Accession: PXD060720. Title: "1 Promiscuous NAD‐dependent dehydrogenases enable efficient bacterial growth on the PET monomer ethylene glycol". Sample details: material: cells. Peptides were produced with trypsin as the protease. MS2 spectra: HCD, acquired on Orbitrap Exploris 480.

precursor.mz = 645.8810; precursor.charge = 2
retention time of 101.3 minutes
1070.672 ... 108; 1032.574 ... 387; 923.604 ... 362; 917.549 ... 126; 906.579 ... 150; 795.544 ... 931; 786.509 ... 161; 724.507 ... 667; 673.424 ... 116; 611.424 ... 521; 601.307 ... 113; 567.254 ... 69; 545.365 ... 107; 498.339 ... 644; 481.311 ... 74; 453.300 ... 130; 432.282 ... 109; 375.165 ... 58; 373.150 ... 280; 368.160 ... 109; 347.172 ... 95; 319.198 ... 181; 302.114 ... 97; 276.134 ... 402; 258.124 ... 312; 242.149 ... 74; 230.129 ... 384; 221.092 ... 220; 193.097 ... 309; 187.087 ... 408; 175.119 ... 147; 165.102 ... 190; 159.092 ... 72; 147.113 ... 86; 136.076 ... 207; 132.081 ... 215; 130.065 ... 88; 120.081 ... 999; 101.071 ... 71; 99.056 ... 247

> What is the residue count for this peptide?
Length: 11 residues.

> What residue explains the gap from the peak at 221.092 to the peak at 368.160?
The separation is 147.068, consistent with phenylalanine (F) at residue mass 147.068.

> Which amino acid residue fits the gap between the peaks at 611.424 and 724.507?
A residue mass of 113.084, that of leucine or isoleucine (L/I), matches the observed gap of 113.083.

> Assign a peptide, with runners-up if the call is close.
  GYFQAILPILR: firm, 99%

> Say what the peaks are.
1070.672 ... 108 y(9); 1032.574 ... 387 ?; 923.604 ... 362 y(8); 917.549 ... 126 ?; 906.579 ... 150 y(8)-NH3; 795.544 ... 931 y(7); 786.509 ... 161 ?; 724.507 ... 667 y(6); 673.424 ... 116 ?; 611.424 ... 521 y(5); 601.307 ... 113 ?; 567.254 ... 69 b(5); 545.365 ... 107 ?; 498.339 ... 644 y(4); 481.311 ... 74 y(4)-NH3; 453.300 ... 130 ?; 432.282 ... 109 ?; 375.165 ... 58 ?; 373.150 ... 280 ?; 368.160 ... 109 b(3); 347.172 ... 95 int. FQA; 319.198 ... 181 ?; 302.114 ... 97 ?; 276.134 ... 402 int. FQ; 258.124 ... 312 ?; 242.149 ... 74 ?; 230.129 ... 384 ?; 221.092 ... 220 b(2); 193.097 ... 309 a(2); 187.087 ... 408 ?; 175.119 ... 147 y(1); 165.102 ... 190 ?; 159.092 ... 72 ?; 147.113 ... 86 ?; 136.076 ... 207 Imm-Y; 132.081 ... 215 ?; 130.065 ... 88 ?; 120.081 ... 999 Imm-F; 101.071 ... 71 Imm-Q; 99.056 ... 247 ?

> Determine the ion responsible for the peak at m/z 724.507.
It is y(6) at m/z 724.507: the last 6 residues (ILPILR), charge 1+.

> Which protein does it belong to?
Aminotransferase (Pden_3984, A1B956), residues 237 to 247.

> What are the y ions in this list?
y1, y4, y5, y6, y7, y8 and y9.